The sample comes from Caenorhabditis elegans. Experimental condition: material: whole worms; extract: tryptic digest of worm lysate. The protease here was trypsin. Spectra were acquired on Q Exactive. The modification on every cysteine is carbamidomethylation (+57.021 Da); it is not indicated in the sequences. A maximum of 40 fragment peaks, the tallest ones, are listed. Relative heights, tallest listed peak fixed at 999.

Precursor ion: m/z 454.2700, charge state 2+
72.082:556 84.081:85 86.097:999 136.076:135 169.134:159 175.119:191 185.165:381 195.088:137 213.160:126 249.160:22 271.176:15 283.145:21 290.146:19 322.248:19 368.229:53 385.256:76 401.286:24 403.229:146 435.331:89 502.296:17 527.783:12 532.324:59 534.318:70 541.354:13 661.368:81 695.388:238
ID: LVYFPLR (0.90)
Modifications: none
Monoisotopic mass: 906.5327 Da
Explained intensity: 76%
Precursor neutral mass: 906.525 Da
Assignments: 86.097: immonium L/I | 72.082: immonium V | 185.165: a2 | 695.388: y5 | 175.119: y1 | 136.076: immonium Y | 213.160: b2 | 385.256: y3 | 532.324: y4 | 368.229: y3-NH3 | 271.176: y2-NH3